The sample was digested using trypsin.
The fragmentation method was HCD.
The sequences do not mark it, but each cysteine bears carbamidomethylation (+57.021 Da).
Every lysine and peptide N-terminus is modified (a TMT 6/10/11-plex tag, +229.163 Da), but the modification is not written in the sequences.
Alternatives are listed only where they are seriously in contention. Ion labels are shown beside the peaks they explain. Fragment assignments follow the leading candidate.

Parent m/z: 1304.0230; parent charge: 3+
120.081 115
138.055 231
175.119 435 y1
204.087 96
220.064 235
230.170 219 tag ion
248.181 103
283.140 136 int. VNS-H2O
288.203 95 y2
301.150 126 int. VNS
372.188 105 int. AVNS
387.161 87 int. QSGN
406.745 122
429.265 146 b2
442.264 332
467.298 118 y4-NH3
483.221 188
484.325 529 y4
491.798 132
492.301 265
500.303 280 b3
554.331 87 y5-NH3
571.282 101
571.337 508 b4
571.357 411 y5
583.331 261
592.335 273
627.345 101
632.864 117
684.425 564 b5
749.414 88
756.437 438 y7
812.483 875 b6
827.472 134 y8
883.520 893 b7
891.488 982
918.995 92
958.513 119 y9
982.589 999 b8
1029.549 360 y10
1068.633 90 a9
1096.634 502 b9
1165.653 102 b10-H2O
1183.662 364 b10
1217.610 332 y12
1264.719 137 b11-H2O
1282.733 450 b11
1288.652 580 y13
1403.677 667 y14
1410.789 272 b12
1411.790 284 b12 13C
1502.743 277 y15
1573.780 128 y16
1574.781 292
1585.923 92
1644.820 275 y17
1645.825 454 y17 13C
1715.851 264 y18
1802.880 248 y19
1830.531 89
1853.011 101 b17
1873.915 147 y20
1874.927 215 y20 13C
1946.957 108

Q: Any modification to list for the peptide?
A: No, none to report.

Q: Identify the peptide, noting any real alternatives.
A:
1) AQAALQAVNSVQSGNLALAASAAAVDAGMAMAGQSPVLR, high, 99%

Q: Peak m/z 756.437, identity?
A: m/z: 756.437 | Ion: y7 | Description: the last 7 residues (GQSPVLR), charge 1+

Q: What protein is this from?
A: Polypyrimidine tract-binding protein 1 (PTBP1, P26599), residues 147 to 185.